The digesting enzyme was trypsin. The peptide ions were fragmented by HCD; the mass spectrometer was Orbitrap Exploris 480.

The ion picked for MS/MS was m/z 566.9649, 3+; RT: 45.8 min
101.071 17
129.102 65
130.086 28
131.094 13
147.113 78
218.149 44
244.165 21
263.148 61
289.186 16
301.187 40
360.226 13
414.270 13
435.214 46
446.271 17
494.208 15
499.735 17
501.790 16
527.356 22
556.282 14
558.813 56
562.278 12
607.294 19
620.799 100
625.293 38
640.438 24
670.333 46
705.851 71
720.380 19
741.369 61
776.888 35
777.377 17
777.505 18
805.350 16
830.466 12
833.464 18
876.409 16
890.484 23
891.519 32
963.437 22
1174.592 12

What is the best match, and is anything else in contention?
RRPDGTADEIEVAAAK (confidence 0.99)

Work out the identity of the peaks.
m/z 129.102: y1-18
m/z 130.086: y1-17
m/z 147.113: y1
m/z 218.149: y2
m/z 263.148: b4^2
m/z 289.186: y3
m/z 360.226: y4
m/z 435.214: b8^2
m/z 499.735: b9^2
m/z 556.282: b10^2
m/z 620.799: b11^2
m/z 670.333: b12^2
m/z 705.851: b13^2
m/z 741.369: b14^2
m/z 776.888: b15^2
m/z 830.466: y8
m/z 1174.592: y12

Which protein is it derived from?
Glutathione S-transferase (RL2759, Q1MFM6, Rhizobium johnstonii), residues 119 to 134; the same sequence is also encoded elsewhere (other genes: 2).